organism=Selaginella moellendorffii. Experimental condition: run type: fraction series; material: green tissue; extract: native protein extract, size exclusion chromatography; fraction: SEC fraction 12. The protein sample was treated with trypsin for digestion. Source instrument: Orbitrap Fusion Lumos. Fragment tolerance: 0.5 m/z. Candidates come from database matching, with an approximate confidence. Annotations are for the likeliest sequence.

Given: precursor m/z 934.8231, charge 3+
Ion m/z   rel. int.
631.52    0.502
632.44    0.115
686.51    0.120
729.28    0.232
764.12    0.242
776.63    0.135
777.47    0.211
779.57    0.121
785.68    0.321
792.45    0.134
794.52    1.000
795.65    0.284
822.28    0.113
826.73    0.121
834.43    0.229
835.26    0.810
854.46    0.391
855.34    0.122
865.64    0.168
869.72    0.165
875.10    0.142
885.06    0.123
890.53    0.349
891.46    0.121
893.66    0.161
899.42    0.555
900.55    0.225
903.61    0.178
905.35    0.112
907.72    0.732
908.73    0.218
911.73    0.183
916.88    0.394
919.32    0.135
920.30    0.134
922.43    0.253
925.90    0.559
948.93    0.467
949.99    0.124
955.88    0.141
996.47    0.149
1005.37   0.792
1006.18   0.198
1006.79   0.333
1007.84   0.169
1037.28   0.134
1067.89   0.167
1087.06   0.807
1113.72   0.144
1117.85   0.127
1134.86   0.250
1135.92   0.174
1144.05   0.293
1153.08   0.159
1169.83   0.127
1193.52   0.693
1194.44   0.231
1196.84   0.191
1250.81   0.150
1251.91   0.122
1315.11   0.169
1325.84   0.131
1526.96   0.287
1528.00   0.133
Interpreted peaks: 631.52 = y5, 794.52 = y6, 907.72 = y7, 1006.79 = y8, 1134.86 = y9, 1153.08 = y20++, 1169.83 = b11, 729.28 = b14++, 785.68 = b15++, 835.26 = b16++, 899.42 = b17++, 948.93 = b18++, 1005.37 = b19++, 1087.06 = b20++, 1193.52 = b22++, 1315.11 = b24++, 776.63 = y6-H2O or b15-H2O++, 1144.05 = b21++ or y20-H2O++, 632.44 = y5 iso1, 795.65 = y6 iso1, 908.73 = y7 iso1, 1007.84 = y8 iso1, 1135.92 = y9 iso1
Leading candidate: AQEAVVNGRPFSEALVQVLYNVNER
Confidence in the match: 99%
PTMs: none
Molecular formula: C123H196N36O39
Backbone bonds with an ion: 11 of 24
Order not shown by the fragments: A1-V5, V6-F11, S12-A14, N21-V22, N23-E24